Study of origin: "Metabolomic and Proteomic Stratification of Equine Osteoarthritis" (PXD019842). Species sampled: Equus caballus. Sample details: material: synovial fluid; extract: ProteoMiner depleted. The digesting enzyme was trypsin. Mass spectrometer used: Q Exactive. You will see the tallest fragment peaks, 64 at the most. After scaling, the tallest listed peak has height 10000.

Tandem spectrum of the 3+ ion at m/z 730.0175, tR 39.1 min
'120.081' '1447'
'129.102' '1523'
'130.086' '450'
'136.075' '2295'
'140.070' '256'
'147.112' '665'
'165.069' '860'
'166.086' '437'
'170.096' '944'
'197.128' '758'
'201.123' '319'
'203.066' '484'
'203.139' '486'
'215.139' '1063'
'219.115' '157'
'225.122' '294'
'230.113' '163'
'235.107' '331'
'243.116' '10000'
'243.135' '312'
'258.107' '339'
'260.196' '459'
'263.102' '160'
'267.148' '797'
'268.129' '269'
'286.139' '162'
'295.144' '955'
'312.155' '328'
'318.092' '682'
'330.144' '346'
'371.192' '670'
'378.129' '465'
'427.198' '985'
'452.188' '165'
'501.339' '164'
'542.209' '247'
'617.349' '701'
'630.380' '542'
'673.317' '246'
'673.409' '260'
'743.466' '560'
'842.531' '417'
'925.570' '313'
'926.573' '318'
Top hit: ELSDDFDDYVM(ox)VIEQIIK, fairly confident, 90%
Molecular formula: C97H150N20O35S
Precursor error: +0.6 ppm
Intensity explained: 41%
Cleavages seen: 7 of 17
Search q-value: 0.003
Protein: Complement C3 (C3, F7BTW7)
Protein positions: 1552-1569
Species: Equus caballus
Measured neutral mass: 2187.031 Da
Residues the ladder does not order: E1-L2, S3-M11, Q15-I16
Ion assignments:
120.08 → imm F
129.10 → y1-H2O+
130.09 → y1-NH3+
136.08 → imm Y
147.11 → y1+
215.14 → a2+
225.12 → b2-H2O+
243.14 → b2+
260.20 → y2+
312.16 → b3-H2O+
318.09 → SDD internal
371.19 → IEQ internal
378.13 → DDF internal
501.34 → y4+
542.21 → b5-H2O+
617.35 → y10-H2O++
630.38 → y5+
743.47 → y6+
842.53 → y7+
925.57 → y8-CH4SO+
926.57 → y8-CH4SO+ M+1